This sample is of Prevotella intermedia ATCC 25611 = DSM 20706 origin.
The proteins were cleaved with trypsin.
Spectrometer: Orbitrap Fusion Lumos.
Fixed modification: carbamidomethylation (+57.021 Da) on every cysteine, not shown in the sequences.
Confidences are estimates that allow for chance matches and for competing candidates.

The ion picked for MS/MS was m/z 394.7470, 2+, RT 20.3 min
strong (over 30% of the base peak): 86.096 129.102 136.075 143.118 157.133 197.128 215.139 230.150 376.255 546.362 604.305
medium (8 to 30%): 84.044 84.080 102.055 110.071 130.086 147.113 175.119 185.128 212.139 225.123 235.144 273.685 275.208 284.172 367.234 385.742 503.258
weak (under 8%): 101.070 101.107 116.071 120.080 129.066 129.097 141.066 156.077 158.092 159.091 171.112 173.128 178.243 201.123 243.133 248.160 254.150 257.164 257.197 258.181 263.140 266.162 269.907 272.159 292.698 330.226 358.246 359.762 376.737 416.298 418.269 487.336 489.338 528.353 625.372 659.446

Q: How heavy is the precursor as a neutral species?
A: Evaluating 2 × (m/z − 1.00728) gives 787.479 Da.

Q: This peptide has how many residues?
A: Residues: 7.

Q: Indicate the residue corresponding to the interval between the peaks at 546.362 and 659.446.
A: Peak-to-peak difference 113.084; matches leucine or isoleucine (L/I), residue mass 113.084.

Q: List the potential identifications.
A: ELGITKK
Assignment confidence: 0.99

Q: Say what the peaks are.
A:
y1 +K: 147.11
y2 +K: 275.21
y3 +T: 376.26
y4 +I: 489.34
y5 +G: 546.36
y5²⁺: 273.69
y6 +L: 659.45
y6²⁺: 330.23
b2 +EL: 243.13
y1-H2O: 129.10
y1-NH3: 130.09
y2-H2O: 257.20
y2-NH3: 258.18
y3-H2O: 358.25
y5-H2O: 528.35
b2-H2O: 225.12
a1: 102.06
a2: 215.14
a3: 272.16
p-H2O²⁺: 385.74
int. LG-CO: 143.12
int. LG: 171.11
int. TK-H2O: 212.14
int. TK: 230.15
Imm-E-H2O: 84.04
Imm-K-NH3: 84.08
Imm-L/I: 86.10
Imm-K: 101.11